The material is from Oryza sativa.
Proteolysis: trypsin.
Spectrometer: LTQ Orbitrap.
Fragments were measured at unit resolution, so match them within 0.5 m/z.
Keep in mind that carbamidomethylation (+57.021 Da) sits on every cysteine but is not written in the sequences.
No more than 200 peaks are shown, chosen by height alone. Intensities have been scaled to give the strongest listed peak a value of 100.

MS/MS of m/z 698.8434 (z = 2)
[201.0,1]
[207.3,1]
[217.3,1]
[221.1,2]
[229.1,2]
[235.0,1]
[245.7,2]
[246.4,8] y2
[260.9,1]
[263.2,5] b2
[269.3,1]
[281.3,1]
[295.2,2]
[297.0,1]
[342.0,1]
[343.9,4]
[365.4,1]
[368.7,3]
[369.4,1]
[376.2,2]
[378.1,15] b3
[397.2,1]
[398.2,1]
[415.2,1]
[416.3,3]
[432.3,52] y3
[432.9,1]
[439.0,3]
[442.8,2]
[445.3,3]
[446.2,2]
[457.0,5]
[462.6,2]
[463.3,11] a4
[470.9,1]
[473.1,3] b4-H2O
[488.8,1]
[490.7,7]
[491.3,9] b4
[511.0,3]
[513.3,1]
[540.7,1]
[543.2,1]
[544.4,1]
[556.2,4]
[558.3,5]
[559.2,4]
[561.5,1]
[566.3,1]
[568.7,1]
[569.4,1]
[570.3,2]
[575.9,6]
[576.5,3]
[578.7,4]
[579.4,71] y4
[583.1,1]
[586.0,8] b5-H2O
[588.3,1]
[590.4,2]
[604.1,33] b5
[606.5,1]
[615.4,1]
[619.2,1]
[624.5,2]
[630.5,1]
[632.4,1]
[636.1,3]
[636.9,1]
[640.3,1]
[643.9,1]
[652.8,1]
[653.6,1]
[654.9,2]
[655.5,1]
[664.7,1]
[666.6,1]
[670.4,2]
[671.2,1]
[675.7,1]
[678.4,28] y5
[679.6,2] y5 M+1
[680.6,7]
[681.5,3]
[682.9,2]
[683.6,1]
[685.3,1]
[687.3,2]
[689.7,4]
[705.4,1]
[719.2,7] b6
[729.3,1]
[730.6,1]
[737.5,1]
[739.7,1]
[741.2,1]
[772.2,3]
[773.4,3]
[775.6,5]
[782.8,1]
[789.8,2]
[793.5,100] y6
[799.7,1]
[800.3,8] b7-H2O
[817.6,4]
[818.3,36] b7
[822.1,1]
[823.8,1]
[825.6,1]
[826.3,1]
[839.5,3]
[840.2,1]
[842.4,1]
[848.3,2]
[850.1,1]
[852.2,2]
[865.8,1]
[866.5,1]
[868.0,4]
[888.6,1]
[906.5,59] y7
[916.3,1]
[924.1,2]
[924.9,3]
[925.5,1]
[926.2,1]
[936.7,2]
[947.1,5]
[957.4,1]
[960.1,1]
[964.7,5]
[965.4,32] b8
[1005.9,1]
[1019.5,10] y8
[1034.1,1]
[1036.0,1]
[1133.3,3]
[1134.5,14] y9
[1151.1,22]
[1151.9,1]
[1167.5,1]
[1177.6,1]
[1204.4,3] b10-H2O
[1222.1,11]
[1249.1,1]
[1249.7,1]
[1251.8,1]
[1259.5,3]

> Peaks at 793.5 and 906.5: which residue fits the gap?
Peak-to-peak difference 113.0; matches leucine or isoleucine (L/I), residue mass 113.1.

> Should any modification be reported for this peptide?
No, nothing to report.

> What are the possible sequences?
FDDLLDVFWAR
Certainty: confident, 99%
Close rivals: nothing close